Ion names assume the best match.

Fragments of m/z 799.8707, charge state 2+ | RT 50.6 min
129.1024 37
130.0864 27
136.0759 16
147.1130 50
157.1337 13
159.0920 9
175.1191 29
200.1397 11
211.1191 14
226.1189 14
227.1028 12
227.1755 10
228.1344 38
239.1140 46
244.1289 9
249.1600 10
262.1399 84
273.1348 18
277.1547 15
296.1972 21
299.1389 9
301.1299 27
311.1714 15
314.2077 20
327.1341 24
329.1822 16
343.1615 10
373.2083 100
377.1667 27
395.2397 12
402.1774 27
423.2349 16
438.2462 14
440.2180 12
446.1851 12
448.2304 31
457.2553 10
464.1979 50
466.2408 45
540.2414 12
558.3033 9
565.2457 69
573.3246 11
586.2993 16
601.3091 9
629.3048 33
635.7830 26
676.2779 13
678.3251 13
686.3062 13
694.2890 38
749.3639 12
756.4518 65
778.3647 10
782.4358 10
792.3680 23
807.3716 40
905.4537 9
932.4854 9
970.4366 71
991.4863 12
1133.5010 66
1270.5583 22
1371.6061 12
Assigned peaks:
mz,ion
129.10,y1-H2O
130.09,y1-NH3
136.08,Y immonium
147.11,y1
200.14,a2
211.12,int(TH-CO)
228.13,b2
239.11,int(TH)
244.13,y2-H2O
249.16,int(YI-CO)
262.14,y2
273.13,int(HY-CO)
277.15,int(YI)
299.14,int(YY-CO)
301.13,int(HY)
311.17,b3-H2O
327.13,int(YY)
329.18,b3
377.17,y3
402.18,int(THY)
438.25,a4
440.22,int(YYI)
446.19,y4-H2O
448.23,b4-H2O
464.20,y4
466.24,b4
565.25,y5
601.31,a5
629.30,b5
635.78,y10++
676.28,y6-H2O
686.31,y11++
694.29,y6
792.37,b6
807.37,y7
905.45,b7
970.44,y8
1133.50,y9
1270.56,y10
1371.61,y11
Candidate: (+43.01)-AITHYYIETSDDK [0.99]
Elemental formula: C70H103N17O26 | Protein: FHF complex subunit HOOK interacting protein 2A (FHIP2A, Q5W0V3) | Position in protein: 32-44 | Neutral mass: 1597.727 Da

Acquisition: Species: Homo sapiens. Sample details: clinical group: histologically normal; time: adult; material: CD4+ T cells; extract: basic reversed-phase peptide fractionation; method: basic reversed-phase fractionation, LTQ Orbitrap Elite; fraction: 15. enzyme=trypsin. Tandem mass spectra were obtained by HCD.